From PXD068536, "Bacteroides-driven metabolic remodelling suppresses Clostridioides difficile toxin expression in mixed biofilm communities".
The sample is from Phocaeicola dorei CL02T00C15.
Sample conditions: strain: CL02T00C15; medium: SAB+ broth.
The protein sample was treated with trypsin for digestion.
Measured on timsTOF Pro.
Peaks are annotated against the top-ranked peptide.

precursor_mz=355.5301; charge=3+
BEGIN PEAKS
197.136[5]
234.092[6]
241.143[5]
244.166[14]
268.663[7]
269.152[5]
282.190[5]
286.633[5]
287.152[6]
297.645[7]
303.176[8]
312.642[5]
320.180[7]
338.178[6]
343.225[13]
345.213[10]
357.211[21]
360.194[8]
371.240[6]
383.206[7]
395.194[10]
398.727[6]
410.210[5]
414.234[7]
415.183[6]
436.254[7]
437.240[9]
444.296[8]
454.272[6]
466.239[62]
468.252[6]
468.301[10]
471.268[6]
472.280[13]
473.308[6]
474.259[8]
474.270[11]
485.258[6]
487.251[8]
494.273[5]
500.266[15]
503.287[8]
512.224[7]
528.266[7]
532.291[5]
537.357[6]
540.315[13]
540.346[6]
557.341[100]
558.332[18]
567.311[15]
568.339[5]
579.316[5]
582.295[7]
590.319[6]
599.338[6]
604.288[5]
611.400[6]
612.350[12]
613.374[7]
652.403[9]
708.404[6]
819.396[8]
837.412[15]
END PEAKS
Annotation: 466.239: y3; 357.211: b3; 837.412: y6; 819.396: y6-18; 303.176: y2; 599.338: b5; 579.316: y4
Sequence: VKEELYQR (confidence 98%)
Calculated monoisotopic mass: 1063.5662 Da; Backbone bonds with an ion: 5 of 7; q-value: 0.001; Precursor neutral mass: 1063.568 Da; Order taken from the database: V1-K2, Q7-R8